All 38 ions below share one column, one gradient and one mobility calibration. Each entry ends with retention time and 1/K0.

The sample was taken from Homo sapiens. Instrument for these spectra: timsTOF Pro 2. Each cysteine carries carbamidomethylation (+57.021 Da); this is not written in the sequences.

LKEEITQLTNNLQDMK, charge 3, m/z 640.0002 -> 1/K0 0.881, RT 68.3 min
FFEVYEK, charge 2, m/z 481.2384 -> 1/K0 0.865, RT 56.7 min
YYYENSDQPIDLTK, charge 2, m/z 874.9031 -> 1/K0 1.127, RT 61.1 min
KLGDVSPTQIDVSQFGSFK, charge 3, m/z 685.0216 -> 1/K0 0.970, RT 76.1 min
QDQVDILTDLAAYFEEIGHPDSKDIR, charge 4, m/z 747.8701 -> 1/K0 0.968, RT 104.0 min
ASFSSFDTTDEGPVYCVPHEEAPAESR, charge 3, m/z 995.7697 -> 1/K0 1.032, RT 68.8 min
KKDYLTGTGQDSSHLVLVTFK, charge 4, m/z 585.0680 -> 1/K0 0.931, RT 61.2 min
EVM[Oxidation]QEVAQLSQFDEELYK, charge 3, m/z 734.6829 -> 1/K0 0.974, RT 82.9 min
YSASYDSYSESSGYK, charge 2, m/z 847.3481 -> 1/K0 1.077, RT 45.0 min
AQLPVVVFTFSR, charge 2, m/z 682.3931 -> 1/K0 0.991, RT 88.1 min
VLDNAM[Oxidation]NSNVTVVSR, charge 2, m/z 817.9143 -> 1/K0 1.079, RT 47.8 min
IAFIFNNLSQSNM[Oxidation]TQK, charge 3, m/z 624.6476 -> 1/K0 0.905, RT 75.8 min
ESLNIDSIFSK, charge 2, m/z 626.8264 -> 1/K0 0.950, RT 78.7 min
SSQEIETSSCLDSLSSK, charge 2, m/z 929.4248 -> 1/K0 1.141, RT 55.9 min
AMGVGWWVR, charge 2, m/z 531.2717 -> 1/K0 0.898, RT 73.3 min
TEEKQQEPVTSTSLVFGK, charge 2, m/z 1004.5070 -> 1/K0 1.189, RT 56.7 min
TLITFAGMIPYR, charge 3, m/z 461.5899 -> 1/K0 0.832, RT 88.6 min
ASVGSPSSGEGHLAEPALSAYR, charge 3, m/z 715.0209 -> 1/K0 0.939, RT 56.0 min
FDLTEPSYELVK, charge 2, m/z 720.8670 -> 1/K0 1.018, RT 75.6 min
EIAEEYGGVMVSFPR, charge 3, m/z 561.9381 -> 1/K0 0.885, RT 78.0 min
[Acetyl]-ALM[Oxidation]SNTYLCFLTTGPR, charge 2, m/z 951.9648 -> 1/K0 1.156, RT 77.7 min
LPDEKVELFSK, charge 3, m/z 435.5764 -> 1/K0 0.785, RT 57.8 min
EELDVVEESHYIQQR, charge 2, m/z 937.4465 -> 1/K0 1.188, RT 59.9 min
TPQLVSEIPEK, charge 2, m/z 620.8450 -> 1/K0 0.954, RT 57.2 min
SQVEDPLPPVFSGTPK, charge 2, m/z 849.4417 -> 1/K0 1.076, RT 74.7 min
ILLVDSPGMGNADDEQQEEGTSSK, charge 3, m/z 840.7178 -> 1/K0 1.005, RT 64.8 min
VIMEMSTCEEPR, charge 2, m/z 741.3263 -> 1/K0 1.055, RT 53.4 min
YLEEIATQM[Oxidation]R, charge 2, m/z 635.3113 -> 1/K0 0.952, RT 49.6 min
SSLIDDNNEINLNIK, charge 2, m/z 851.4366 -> 1/K0 1.118, RT 72.8 min
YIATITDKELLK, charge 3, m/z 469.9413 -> 1/K0 0.827, RT 59.1 min
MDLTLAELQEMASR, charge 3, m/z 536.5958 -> 1/K0 0.863, RT 86.5 min
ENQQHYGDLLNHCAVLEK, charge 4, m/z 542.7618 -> 1/K0 0.898, RT 55.9 min
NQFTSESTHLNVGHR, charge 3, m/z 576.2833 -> 1/K0 0.888, RT 37.8 min
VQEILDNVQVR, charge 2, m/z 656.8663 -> 1/K0 0.989, RT 59.3 min
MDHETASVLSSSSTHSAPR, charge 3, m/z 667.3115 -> 1/K0 0.985, RT 35.8 min
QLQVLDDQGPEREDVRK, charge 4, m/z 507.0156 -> 1/K0 0.813, RT 44.0 min
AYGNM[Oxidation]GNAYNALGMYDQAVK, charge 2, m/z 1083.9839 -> 1/K0 1.245, RT 68.9 min
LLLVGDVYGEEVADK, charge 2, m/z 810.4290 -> 1/K0 1.101, RT 78.3 min